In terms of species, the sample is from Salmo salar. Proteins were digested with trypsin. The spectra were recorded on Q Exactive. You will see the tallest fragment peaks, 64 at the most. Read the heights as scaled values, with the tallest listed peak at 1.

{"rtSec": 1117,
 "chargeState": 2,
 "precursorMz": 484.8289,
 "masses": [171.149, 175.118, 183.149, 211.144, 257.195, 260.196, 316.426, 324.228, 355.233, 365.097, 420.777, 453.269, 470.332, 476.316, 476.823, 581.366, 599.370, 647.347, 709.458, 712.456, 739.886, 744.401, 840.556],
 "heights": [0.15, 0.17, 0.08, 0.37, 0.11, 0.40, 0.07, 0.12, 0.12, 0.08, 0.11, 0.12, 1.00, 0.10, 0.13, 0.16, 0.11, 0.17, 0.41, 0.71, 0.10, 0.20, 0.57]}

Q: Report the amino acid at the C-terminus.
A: The residue is lysine (K).

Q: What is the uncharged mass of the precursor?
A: Mass (neutral) 967.643 Da, computed as (m/z − 1.00728) × 2.

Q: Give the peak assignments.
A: 260.196 is y2 | 470.332 is y4 | 599.370 is y5 | 712.456 is y6 | 840.556 is y7 | 420.777 is y7(2+) | 257.195 is b2 | 709.458 is b6 | 355.233 is b6(2+) | 581.366 is y5-H2O | 476.316 is precursor-NH3(2+) | 183.149 is internal PL-CO | 211.144 is internal PL | 324.228 is internal PLI | 453.269 is internal LEPL

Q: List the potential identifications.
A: KKLEPLIK, 99%

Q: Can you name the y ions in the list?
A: y2, y4, y5, y6 and y7.

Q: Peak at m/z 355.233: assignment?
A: The signal at m/z 355.233 is annotated b6(2+): the first 6 residues (KKLEPL), charge 2+.

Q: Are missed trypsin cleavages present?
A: 2; cleavage was missed after K1 and K2.

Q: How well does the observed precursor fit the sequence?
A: The theoretical m/z is 484.8288, which gives an error of +0.3 ppm.